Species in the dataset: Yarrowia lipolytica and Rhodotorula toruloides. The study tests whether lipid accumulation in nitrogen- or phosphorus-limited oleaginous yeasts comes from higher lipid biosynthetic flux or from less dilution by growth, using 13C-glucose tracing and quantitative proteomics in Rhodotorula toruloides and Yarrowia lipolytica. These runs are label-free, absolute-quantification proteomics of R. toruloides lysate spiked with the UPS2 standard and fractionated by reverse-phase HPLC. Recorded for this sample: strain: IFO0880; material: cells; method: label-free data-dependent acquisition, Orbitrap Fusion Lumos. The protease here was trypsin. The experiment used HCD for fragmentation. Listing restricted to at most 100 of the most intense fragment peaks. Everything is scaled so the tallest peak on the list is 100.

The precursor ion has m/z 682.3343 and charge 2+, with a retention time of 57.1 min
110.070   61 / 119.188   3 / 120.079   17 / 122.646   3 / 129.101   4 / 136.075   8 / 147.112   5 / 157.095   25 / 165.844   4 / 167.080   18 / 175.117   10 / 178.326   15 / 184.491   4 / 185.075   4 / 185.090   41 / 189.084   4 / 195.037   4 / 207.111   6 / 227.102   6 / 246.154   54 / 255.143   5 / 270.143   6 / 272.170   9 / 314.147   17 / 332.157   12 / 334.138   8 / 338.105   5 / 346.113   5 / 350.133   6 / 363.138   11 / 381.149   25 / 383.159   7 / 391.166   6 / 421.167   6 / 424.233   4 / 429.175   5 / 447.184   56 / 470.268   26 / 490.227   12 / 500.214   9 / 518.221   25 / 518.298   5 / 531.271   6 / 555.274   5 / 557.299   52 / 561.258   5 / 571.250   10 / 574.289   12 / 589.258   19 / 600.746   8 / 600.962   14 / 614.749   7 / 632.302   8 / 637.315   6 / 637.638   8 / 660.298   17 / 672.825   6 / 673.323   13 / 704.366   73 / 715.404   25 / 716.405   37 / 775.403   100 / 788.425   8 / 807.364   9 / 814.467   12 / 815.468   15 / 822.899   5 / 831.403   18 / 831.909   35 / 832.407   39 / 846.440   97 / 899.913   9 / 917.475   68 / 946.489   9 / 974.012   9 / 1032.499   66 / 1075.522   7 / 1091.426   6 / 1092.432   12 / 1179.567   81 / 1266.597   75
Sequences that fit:
1. PSFDAAAFSPTPR	very high, 99%
Molecular formula: C62H90N16O19; Mass error: -2.0 ppm; Explained intensity: 63%; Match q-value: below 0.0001; Observed mass: 1362.654 Da
Fragment ions:
- F immonium, 120.079
- a2, 157.095
- b2-H2O, 167.080
- y1, 175.117
- b2, 185.090
- y2-NH3, 255.143
- y2, 272.170
- b3-H2O, 314.147
- b3, 332.157
- int FDA, 334.138
- int SFD, 350.133
- int SFDA, 421.167
- b4-H2O, 429.175
- b4, 447.184
- y4, 470.268
- a5, 490.227
- b5-H2O, 500.214
- b5, 518.221
- y5, 557.299
- b6-H2O, 571.250
- b6, 589.258
- a7, 632.302
- b7, 660.298
- prec-H2O 2+, 673.323
- y6, 704.366
- y7, 775.403
- b8, 807.364
- y8, 846.440
- y9, 917.475
- y10, 1032.499
- y11, 1179.567
- y12, 1266.597